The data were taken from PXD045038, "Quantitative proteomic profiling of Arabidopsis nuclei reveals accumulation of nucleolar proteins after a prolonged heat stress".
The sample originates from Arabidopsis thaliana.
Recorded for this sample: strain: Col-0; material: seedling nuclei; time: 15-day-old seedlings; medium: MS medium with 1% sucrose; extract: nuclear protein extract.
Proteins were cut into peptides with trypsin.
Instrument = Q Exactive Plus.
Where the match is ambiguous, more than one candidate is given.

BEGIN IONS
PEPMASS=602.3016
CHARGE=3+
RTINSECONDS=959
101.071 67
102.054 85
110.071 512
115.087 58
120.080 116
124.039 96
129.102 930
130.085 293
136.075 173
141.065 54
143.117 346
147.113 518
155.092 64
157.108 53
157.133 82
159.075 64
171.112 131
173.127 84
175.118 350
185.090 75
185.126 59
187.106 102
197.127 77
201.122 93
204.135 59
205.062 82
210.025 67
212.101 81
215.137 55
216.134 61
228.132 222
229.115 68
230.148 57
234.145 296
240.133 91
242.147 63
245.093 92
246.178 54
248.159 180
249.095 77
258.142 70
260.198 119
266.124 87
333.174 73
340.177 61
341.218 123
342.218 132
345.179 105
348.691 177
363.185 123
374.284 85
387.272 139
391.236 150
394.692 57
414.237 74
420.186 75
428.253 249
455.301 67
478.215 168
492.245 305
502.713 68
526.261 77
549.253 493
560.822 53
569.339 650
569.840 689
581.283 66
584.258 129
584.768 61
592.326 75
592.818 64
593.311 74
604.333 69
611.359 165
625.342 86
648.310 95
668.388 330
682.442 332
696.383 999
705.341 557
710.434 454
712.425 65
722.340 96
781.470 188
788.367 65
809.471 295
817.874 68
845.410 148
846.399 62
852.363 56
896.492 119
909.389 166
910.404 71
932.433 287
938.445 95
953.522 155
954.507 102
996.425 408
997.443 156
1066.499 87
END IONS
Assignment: GLSRPNAISGM(+15.99)GVADESK
Match confidence: almost certain, 99%
Modifications: oxidation on M11 | Elemental formula: C73H125N23O28S | Bonds covered: 14 of 17 | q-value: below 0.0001 | Residues the ladder does not order: G1-L2, R4-N6
Fragment assignments: 102.05 [immonium E]; 129.10 [y1-H2O]; 130.09 [y1-NH3]; 143.12 [a2]; 147.11 [y1]; 171.11 [b2]; 216.13 [y2-H2O]; 228.13 [internal-GVA]; 230.15 [a3]; 234.15 [y2]; 240.13 [b3-H2O]; 258.14 [b3]; 266.12 [y5-H2O^2+]; 340.18 [b7-NH3^2+]; 345.18 [y3-H2O]; 348.69 [b7^2+]; 363.19 [y3]; 478.22 [y4]; 549.25 [y5]; 625.34 [b6]; 648.31 [y6]; 696.38 [b7]; 705.34 [y7]; 781.47 [a8]; 809.47 [b8]; 852.36 [y8]; 896.49 [b9]; 909.39 [y9]; 932.43 [y10-CH4SO]; 953.52 [b10]; 996.43 [y10]